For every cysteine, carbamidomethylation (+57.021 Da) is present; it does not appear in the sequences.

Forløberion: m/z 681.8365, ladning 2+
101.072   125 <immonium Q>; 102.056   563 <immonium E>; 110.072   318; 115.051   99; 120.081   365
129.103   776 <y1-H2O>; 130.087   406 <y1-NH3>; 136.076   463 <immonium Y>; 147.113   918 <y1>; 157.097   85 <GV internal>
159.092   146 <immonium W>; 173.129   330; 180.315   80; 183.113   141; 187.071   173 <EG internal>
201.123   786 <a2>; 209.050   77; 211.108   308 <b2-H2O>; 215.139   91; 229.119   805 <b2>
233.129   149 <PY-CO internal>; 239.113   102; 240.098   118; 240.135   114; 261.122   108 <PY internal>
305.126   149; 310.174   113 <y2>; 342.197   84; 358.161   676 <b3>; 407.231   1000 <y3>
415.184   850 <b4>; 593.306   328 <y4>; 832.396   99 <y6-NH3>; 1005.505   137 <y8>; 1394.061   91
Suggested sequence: [+27.9949]-SIEGVQQWPYK (90%)
Modifications: formylation on the N-terminus | Chemical formula: C63H91N15O19 | Precursor error: -2.3 ppm | Bond coverage: 7 of 10 | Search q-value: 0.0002 | Species: Sordaria macrospora | Measured neutral mass: 1361.658 Da

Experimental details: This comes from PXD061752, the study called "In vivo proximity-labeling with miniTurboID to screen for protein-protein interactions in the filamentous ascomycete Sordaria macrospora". Species: Sordaria macrospora. Recorded for this sample: material: mycelium, biotin affinity-enriched proteins; medium: Biomalt maize medium. The proteins underwent trypsin digestion. The instrument in this experiment was Q Exactive HF. Fragment m/z values are singly charged equivalents where a charge could be assigned, and as recorded otherwise.